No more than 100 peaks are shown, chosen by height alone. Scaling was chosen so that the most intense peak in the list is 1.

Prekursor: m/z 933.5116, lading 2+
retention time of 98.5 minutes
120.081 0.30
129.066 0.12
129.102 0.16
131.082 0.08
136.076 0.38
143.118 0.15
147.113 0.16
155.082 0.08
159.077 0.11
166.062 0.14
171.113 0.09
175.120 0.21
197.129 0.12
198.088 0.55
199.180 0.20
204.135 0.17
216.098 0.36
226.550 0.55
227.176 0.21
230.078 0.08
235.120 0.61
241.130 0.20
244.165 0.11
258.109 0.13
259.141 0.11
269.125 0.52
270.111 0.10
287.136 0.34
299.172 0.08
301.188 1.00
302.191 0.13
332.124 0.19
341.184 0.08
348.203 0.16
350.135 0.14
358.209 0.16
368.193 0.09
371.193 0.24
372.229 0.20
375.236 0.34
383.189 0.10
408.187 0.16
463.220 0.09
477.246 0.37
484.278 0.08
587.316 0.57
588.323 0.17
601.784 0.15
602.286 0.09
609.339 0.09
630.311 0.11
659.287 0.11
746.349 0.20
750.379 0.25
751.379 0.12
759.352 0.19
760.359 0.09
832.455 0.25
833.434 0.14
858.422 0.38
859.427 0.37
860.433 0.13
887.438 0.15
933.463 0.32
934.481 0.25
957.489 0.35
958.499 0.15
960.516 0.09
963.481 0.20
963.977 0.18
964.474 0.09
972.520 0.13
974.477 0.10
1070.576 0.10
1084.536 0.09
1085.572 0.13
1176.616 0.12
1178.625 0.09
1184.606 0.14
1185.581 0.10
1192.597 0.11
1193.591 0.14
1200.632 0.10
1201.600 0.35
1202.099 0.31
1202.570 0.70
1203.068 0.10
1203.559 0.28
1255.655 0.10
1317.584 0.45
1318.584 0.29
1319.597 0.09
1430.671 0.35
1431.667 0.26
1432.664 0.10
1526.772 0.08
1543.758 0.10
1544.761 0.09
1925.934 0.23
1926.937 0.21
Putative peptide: ILLSNFFAQPEALAFGK
Probability: 90%
Not ruled out: none close
Modifications: none
Calculated monoisotopic mass: 1865.0087 Da
Precursor mass error: -0.0 ppm
Explained intensity: 8%
Backbone bonds with an ion: 7 of 16
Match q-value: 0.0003
Neutral mass: 1865.009 Da
Order not fixed by the main ion series: S4-F6, F7-A8, P10-F15
Fragment matches: imm. F 120.081, y1-H2O 129.102, y1 147.113, a2 199.180, y2 204.135, b2 227.176, y8 832.455, y9 960.516, y11 1178.625, y14 1526.772

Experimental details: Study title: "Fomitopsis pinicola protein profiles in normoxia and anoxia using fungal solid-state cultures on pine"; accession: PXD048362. The sample analysed here came from Fomitopsis pinicola. Proteins run briefly into SDS-PAGE, excised as a single band, trypsin digested; peptides analysed by LC-MS/MS on an Orbitrap (Q-Exactive HF / Exploris 480). Proteins were digested with trypsin. Instrument = Orbitrap Exploris 480.